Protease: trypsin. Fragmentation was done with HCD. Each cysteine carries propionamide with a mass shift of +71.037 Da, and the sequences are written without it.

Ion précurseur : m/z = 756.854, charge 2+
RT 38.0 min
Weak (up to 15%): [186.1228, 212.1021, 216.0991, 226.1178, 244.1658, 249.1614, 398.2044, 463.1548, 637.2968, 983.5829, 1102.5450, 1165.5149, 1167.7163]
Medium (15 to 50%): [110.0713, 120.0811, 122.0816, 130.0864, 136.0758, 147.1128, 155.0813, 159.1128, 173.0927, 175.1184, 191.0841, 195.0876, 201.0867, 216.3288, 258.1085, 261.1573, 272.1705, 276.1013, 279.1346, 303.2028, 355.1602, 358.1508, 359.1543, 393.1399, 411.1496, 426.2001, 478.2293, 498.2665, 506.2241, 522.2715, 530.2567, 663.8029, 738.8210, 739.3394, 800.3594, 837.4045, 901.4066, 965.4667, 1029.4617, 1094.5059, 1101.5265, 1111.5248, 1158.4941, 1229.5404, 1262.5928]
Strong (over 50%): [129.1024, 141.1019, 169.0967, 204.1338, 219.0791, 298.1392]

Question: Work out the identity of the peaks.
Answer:
b2-18 169.10
internal PAE 298.14
a2 159.11
y9 1029.46
y1 175.12
y7 901.41
y10-64 1094.51
immonium Y 136.08
y9-64 965.47
y7-64 837.40
internal EGAT 359.15
y12(2+) 663.80
internal PAEGA 426.20
internal AEG 258.11
y6 800.36
y4 522.27
y11 1229.54
y12-64 1262.59
internal PAEG 355.16
y5 637.30

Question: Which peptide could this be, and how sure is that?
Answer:
- SVPAEGATYDTVM(+15.99)R, 99%